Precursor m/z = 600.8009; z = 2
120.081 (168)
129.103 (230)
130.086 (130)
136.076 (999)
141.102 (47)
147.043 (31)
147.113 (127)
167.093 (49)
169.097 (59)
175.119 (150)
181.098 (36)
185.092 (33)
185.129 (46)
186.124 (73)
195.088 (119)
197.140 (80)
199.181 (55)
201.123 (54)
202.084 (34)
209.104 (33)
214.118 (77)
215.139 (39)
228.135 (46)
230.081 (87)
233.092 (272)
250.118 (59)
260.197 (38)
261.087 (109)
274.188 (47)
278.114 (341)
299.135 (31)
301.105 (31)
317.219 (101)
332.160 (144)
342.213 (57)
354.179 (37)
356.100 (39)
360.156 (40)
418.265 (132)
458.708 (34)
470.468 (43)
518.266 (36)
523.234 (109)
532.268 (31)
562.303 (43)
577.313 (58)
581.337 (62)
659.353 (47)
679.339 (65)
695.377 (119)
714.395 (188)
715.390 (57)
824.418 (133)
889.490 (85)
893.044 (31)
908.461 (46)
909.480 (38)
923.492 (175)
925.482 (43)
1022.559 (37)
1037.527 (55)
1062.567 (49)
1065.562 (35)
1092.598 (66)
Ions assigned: y1-H2O+ at 129.103 | y1-NH3+ at 130.086 | Imm-Y at 136.076 | y1+ at 147.113 | int. NV-CO at 186.124 | int. NV at 214.118 | a2+ at 250.118 | y2+ at 260.197 | b2-NH3+ at 261.087 | b2+ at 278.114 | y3+ at 317.219 | b3-NH3+ at 360.156 | y4+ at 418.265 | y5+ at 581.337 | y6+ at 695.377 | y7+ at 824.418 | y8+ at 923.492 | y9+ at 1037.527
Interpretation: YNVENYTGLK
Certainty: 0.99
Mods: none
Formula: C54H81N13O18
Theoretical neutral mass: 1199.5823 Da
Cleavages seen: 9 of 9
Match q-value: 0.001
Precursor neutral mass: 1199.587 Da

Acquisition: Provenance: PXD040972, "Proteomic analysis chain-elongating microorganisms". Recorded for this sample: organism: Clostridium kluyveri-dominated enrichment culture; material: cell pellet; medium: mineral medium. Enzymatic digestion was performed using trypsin. Which instrument and fragmentation? Q Exactive and HCD.